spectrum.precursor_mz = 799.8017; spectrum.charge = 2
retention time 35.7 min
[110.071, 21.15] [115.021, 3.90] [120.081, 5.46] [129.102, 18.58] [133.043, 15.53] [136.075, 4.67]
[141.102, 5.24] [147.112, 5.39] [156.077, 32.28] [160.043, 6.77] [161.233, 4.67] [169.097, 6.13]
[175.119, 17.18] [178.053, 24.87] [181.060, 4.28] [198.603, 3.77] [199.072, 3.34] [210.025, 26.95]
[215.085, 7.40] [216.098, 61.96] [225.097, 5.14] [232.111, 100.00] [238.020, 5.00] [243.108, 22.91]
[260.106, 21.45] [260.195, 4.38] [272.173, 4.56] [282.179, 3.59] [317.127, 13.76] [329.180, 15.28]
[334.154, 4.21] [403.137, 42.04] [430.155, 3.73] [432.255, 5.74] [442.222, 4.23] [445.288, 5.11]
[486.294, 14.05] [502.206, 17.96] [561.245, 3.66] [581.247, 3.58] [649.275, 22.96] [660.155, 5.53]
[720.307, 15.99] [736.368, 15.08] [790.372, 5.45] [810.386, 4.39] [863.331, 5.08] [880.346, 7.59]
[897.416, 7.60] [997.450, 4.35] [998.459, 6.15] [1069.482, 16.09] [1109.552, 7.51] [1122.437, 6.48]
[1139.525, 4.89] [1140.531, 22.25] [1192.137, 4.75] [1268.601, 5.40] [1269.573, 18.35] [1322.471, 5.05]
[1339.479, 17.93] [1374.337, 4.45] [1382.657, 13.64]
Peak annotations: 156.077 y_1 | 243.108 y_2 | 403.137 y_3 | 502.206 y_4 | 649.275 y_5 | 720.307 y_6 | 880.346 y_7 | 1122.437 y_9 | 260.106 b_2 | 317.127 b_3 | 225.097 y_2-H2O | 1322.471 y_11-NH3 | 133.043 a_1 | 232.111 a_2 | 110.071 Imm-H | 120.081 Imm-F
ID: C(cam)VGC(cam)NQC(cam)AFVC(cam)SH
Assignment confidence: 99%
Other contenders: none
Mods: carbamidomethylation on C1, carbamidomethylation on C4, carbamidomethylation on C7 and carbamidomethylation on C11; Theoretical neutral mass: 1597.5894 Da; Precursor error: -0.4 ppm; Share of listed intensity explained: 44%; Backbone bonds with an ion: 10 of 12; Residues whose order the peaks leave open: C1-V2, N5-Q6

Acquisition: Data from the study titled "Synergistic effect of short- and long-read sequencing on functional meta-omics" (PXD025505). The protease here was trypsin. Acquisition was done on Q Exactive HF.